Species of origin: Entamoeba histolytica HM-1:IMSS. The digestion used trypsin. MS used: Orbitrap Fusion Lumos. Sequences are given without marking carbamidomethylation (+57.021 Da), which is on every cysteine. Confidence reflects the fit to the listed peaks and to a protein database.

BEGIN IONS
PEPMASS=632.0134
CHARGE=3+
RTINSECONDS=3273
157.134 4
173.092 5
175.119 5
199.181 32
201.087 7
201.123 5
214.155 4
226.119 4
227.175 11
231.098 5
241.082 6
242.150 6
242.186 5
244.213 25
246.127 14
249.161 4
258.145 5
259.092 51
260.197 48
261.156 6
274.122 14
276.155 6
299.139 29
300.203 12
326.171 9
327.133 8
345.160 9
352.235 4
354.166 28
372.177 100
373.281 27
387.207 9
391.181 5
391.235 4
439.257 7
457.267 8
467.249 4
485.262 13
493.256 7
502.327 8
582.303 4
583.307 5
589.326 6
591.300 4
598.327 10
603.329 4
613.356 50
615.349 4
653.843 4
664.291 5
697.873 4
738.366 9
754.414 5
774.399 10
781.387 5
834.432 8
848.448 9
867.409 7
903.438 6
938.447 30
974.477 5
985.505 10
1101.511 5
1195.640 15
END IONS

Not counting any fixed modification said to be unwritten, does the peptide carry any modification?
None to report.

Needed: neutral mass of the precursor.
From (m/z − 1.00728) × 3 we get 1893.018 Da.

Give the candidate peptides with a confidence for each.
ILCLAQPIHSTASIQNK - firm, 99%

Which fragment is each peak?
- a2, 199.181
- y11, 1195.640
- b2, 227.175
- y9, 985.505
- y11 2+, 598.327
- b3, 387.207
- y8, 848.448
- y15 2+, 834.432
- y9 2+, 493.256
- y2, 261.156
- y5, 589.326
- y14 2+, 754.414
- y12-NH3 2+, 653.843
- y13 2+, 697.873
Further peaks fit a co-eluting peptide: YYAEFTVDEK/2 at m/z 632.79, with y2 276.155, b2 327.133, y3 391.181, y5 591.300, y6 738.366, y7 867.409, y8 938.447, y9 1101.511